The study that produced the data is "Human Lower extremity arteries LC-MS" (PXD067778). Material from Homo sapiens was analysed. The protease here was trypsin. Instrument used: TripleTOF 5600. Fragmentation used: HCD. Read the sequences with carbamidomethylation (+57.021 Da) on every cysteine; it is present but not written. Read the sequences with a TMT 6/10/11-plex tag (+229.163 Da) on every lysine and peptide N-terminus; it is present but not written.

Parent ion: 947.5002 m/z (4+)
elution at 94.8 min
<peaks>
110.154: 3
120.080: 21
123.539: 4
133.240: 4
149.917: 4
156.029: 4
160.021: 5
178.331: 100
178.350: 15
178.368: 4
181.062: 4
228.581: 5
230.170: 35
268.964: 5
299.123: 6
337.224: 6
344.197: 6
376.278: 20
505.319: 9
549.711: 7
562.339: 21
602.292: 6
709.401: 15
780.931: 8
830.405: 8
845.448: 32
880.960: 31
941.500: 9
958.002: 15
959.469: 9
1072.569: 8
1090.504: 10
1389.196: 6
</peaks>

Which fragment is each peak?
[(230.17, "intact tag"), (845.45, "b10(2+)"), (880.96, "b11(2+)"), (562.34, "y3"), (120.08, "immonium F"), (376.28, "y1"), (709.40, "y4"), (958.00, "b13(2+)"), (1090.50, "b7"), (959.47, "b6"), (941.50, "y6"), (505.32, "y2"), (830.41, "b5"), (780.93, "b9(2+)"), (602.29, "b3")]

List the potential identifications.
NEEIDEMIKEAPGPINFTVFLTMFGEK, probability 0.90

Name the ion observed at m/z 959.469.
The signal at m/z 959.469 is annotated b6: the first 6 residues (NEEIDE), charge 1+.

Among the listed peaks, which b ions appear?
b3, b5, b6, b7, b9, b10, b11 and b13.

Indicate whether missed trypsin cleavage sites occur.
The enzyme failed to cut after K9, giving a count of 1.

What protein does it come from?
Myosin regulatory light chain 2, ventricular/cardiac muscle isoform (MYL2, P10916), residues 63 to 89.